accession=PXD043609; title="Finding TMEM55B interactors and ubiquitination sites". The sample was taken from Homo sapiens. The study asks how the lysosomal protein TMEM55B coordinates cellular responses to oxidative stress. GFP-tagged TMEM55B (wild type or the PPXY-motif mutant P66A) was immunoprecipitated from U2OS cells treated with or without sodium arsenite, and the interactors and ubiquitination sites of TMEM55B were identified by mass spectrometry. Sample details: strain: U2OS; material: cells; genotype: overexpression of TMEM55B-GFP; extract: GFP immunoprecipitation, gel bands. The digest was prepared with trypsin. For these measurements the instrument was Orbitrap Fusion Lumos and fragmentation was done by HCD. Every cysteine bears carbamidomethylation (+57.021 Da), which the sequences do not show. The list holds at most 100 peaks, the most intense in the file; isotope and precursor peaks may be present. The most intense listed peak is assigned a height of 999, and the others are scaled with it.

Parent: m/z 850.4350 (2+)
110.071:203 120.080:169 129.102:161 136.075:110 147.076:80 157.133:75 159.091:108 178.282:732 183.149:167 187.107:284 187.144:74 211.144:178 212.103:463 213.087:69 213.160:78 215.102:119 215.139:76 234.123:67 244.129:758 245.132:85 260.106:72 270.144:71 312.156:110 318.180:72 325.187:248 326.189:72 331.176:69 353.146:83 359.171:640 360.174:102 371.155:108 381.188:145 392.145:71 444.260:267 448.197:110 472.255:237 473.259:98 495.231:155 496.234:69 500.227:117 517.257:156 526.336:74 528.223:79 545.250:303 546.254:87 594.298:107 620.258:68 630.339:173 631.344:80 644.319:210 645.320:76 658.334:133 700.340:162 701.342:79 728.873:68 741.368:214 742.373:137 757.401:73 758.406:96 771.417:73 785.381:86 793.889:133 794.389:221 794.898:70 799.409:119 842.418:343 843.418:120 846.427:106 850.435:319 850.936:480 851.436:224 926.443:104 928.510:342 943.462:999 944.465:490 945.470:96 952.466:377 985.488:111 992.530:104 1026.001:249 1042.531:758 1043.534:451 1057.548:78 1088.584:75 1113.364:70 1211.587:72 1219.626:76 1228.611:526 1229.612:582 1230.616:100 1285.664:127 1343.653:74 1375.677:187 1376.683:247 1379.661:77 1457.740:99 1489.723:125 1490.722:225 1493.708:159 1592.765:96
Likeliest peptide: IPNFWVTTFVNHPQ 99%
Modified residues: none; Calculated monoisotopic mass: 1698.8518 Da; Precursor mass error: +2.1 ppm; Intensity explained: 67%; Bond coverage: 13 of 13; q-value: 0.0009; Source protein: Protein SET (SET, Q01105); Position in protein: 91-104; Residues the ladder does not order: none
Ion assignments:
- imm(H), 110.071
- imm(F), 120.080
- y1, 147.076
- imm(W), 159.091
- a2, 183.149
- b2, 211.144
- y2, 244.129
- y2 13C, 245.132
- b3, 325.187
- b3 13C, 326.189
- int. PNF, 359.171
- int. PNF 13C, 360.174
- y3, 381.188
- a4, 444.260
- int. NFW, 448.197
- b4, 472.255
- b4 13C, 473.259
- y4, 495.231
- y4 13C, 496.234
- int. PNFW, 545.250
- int. PNFW 13C, 546.254
- y5, 594.298
- a5, 630.339
- a5 13C, 631.344
- int. PNFWV, 644.319
- int. PNFWV 13C, 645.320
- b5, 658.334
- b12²⁺, 728.873
- y6, 741.368
- y6 13C, 742.373
- b6, 757.401
- y13-NH3²⁺, 785.381
- y13²⁺, 793.889
- y13²⁺ 13C, 794.389
- y13²⁺ 13C2, 794.898
- y7, 842.418
- y7 13C, 843.418
- precursor²⁺, 850.435
- precursor²⁺ 13C, 850.936
- precursor²⁺ 13C2, 851.436
- y8-NH3, 926.443
- y8, 943.462
- y8 13C, 944.465
- y8 13C2, 945.470
- y9, 1042.531
- y9 13C, 1043.534
- y10-NH3, 1211.587
- y10, 1228.611
- y10 13C, 1229.612
- y10 13C2, 1230.616
- y11, 1375.677
- y11 13C, 1376.683
- y12, 1489.723
- y12 13C, 1490.722